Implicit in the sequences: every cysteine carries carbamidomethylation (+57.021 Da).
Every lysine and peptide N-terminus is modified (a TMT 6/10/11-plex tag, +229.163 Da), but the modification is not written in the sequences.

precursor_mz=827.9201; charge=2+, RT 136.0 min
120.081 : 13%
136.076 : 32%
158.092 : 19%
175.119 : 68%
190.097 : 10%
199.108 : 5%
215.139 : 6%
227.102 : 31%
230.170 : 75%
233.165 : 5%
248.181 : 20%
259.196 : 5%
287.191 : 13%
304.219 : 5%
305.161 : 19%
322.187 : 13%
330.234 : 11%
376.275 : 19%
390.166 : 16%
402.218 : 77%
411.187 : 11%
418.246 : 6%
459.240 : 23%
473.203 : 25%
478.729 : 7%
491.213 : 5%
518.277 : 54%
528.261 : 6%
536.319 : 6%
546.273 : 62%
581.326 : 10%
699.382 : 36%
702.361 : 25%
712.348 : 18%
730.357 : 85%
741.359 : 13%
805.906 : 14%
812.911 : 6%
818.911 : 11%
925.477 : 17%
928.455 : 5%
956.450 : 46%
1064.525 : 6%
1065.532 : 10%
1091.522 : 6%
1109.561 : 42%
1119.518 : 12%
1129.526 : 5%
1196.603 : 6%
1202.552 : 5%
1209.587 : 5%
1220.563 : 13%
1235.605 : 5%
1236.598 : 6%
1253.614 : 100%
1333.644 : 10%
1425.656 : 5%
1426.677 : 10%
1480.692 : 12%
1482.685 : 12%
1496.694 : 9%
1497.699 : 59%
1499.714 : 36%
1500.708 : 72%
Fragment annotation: 175.119: y1 | 322.187: y2 | 536.319: y4 | 699.382: y5 | 925.477: y7 | 1109.561: y9 | 1196.603: y10 | 1253.614: y11 | 287.191: b1 | 402.218: b2 | 459.240: b3 | 546.273: b4 | 730.357: b6 | 956.450: b8 | 1119.518: b9 | 1220.563: b10 | 1333.644: b11 | 158.092: y1-NH3 | 305.161: y2-NH3 | 418.246: y3-NH3 | 1235.605: y11-H2O | 1236.598: y11-NH3 | 528.261: b4-H2O | 712.348: b6-H2O | 1202.552: b10-H2O | 259.196: a1 | 518.277: a4 | 702.361: a6 | 928.455: a8 | 1091.522: a9 | 818.911: precursor-H2O^2 | 199.108: internal PE-CO | 215.139: internal TL | 227.102: internal PE | 390.166: internal PEY | 411.187: internal PSPE | 491.213: internal PEYT | 120.081: Imm-F | 136.076: Imm-Y | 230.170: whole tag
Best match: GDGSPSPEYTLFR
How sure: very strong
Next best: -
Formula: C71[13C]4H112N17[15N]O24
Error: +3.3 ppm
Share of listed intensity explained: 73%
Organism: Homo sapiens
Residues the ladder does not order: P5-S6, P7-E8

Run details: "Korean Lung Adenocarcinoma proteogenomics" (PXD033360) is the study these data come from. The sample was taken from Homo sapiens. The sample: material: lung tissue; clinical group: never-smoker lung adenocarcinoma without EGFR or ALK alteration; extract: tryptic peptides, high-pH reversed-phase fraction, global proteome; fraction: 6. The protease here was trypsin. Fragment spectra were generated by HCD and measured on Q Exactive.